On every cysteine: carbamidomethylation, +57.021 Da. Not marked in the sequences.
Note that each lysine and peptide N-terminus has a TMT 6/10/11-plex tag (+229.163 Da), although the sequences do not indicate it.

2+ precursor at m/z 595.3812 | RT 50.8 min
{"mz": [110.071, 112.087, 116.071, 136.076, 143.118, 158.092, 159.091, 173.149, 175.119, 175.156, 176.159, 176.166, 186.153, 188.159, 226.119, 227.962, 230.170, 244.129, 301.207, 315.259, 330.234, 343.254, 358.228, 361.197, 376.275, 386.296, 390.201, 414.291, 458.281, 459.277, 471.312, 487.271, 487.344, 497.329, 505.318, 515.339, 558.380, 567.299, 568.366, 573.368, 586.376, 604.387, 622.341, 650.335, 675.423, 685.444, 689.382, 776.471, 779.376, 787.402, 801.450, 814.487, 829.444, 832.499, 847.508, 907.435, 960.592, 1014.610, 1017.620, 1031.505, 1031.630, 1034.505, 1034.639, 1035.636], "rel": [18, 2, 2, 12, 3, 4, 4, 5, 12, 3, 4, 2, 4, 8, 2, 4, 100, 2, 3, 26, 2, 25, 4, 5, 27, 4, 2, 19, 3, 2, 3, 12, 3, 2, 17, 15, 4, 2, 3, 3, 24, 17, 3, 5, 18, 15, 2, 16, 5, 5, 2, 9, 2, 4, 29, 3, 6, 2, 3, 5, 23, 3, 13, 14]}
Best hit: IATAVEK [99%]
Modified residues: only the fixed ones | Chemical formula: C48[13C]8H98N10[15N]2O15 | Calculated mass: 1188.7484 Da | Precursor error: -0.4 ppm | Backbone bonds with an ion: 6 of 6 | Species: Drosophila melanogaster | Observed mass: 1188.748 Da | Residues the ladder does not order: none
Fragment ions: 226.12 -> internal ATA-18, 230.17 -> tag ion, 244.13 -> internal ATA, 315.26 -> a1, 343.25 -> b1, 376.28 -> y1, 386.30 -> a2, 414.29 -> b2, 487.34 -> a3, 497.33 -> b3-18, 505.32 -> y2, 515.34 -> b3, 558.38 -> a4, 568.37 -> b4-18, 586.38 -> b4, 604.39 -> y3, 675.42 -> y4, 685.44 -> b5, 776.47 -> y5, 814.49 -> b6, 847.51 -> y6

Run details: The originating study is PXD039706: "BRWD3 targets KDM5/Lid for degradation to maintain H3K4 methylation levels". Taxonomy: Drosophila melanogaster. Conditions of this sample: material: embryos; time: 18-24 h after egg laying; extract: anti-HA immunoprecipitation; mixed conditions: BRWD3-HA IP and Oregon-R control IP, 3 replicates each. The digestion used trypsin. The mass spectrometer used was Orbitrap Fusion, with HCD as the fragmentation method.